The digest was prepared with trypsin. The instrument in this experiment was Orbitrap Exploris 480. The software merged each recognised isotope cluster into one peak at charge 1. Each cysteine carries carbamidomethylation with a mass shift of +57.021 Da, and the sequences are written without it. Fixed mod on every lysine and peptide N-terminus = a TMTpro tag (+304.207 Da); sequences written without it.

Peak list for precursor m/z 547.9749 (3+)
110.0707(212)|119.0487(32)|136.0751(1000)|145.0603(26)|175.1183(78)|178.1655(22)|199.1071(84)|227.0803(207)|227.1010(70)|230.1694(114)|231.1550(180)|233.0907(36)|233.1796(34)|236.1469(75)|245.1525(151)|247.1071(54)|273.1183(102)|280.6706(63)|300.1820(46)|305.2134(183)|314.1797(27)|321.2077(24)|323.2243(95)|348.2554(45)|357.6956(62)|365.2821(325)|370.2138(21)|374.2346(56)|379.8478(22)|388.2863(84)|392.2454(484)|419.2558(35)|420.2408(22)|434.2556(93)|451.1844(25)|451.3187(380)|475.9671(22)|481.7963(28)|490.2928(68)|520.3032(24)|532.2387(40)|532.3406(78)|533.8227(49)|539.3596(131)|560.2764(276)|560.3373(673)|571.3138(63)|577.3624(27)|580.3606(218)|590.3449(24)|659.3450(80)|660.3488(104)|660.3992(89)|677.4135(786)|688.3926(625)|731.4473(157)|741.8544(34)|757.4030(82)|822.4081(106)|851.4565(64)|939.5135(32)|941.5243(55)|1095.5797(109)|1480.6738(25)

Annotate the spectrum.
  136.08 imm. Y
  199.11 internal-PE-28
  227.10 internal-PE
  305.21 intact tag
  392.25 b1
  451.32 y1
  532.34 a3
  560.34 b3
  580.36 y2
  660.40 a4
  677.41 y3
  688.39 b4
  851.46 b5

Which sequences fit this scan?
  SPAQYNPEK: confident, 99%